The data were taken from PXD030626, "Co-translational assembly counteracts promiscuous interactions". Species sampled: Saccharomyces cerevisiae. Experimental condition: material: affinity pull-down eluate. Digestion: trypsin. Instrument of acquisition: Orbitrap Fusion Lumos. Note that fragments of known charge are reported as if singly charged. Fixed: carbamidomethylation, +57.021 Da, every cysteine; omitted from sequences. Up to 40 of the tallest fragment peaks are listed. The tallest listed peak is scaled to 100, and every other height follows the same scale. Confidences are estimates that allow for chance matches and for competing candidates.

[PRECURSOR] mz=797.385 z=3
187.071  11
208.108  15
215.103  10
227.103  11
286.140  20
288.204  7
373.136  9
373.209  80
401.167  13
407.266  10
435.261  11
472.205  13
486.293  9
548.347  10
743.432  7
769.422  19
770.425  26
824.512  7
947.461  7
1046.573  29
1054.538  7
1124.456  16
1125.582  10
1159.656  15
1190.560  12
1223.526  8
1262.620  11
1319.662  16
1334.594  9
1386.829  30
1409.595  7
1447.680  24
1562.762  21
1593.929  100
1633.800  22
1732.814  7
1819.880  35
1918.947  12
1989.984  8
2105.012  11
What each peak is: 373.21 (y3 +PEK); 486.29 (y4 +L); 1054.54 (y9); 1125.58 (y10 +A); 1319.66 (y12 +GH); 1562.76 (y14 +GW); 1633.80 (y15 +A); 1819.88 (y16 +W); 1918.95 (y17 +V); 1989.98 (y18 +A); 2105.01 (y19 +D); 187.07 (b2 +AD); 286.14 (b3 +V); 401.17 (b4 +D); 472.21 (b5 +A); 215.10 (int DV); 227.10 (int PE)
Proposed sequence: ADVDAVWAGWGHAS(+27.99)ENPLLPEK
Assignment confidence: 85%
Lower-ranked matches: something else (15%)
Modified residues: formylation on S14
Share of listed intensity explained: 44%
Bonds covered: 12 of 21
Protein match: Acetyl-CoA carboxylase (ACC1, Q00955)
Location: 141-162
Species: Saccharomyces cerevisiae
Neutral mass: 2389.133 Da
Stretches of unproven order: A1-D2, G9-W10, G11-H12, S14-L18, P20-K22